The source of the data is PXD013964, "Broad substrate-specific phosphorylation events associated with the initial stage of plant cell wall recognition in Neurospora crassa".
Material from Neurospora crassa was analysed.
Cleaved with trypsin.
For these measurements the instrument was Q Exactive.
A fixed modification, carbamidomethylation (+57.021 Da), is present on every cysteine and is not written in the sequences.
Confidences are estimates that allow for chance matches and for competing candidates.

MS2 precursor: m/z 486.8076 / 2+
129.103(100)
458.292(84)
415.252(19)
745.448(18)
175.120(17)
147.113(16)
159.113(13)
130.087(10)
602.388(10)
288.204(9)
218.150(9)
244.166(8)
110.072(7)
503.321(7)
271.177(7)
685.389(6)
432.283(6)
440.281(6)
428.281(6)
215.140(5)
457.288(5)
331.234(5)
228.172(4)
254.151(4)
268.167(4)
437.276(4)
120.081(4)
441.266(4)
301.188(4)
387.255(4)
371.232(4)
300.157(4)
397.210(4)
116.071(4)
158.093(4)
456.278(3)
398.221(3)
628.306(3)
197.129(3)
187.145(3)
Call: VKE[Methyl]VATLAK (0.90)
Molecular formula: C44H81N11O13
Matched intensity: 48%
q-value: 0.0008
Protein match: 5-methyltetrahydropteroyltriglutamate--homocysteine S-methyltransferase (met-8, Q1K5P6)
Protein's organism: Neurospora crassa
Observed mass: 971.601 Da
Peak identities:
ion	m/z
y1-H2O	129.103
y1-NH3	130.087
y1	147.113
y2	218.150
b2	228.172
y3	331.234
b3	371.232
y4-NH3	415.252
y4	432.283
y8 2+	437.276
y5	503.321
y6	602.388
y7	745.448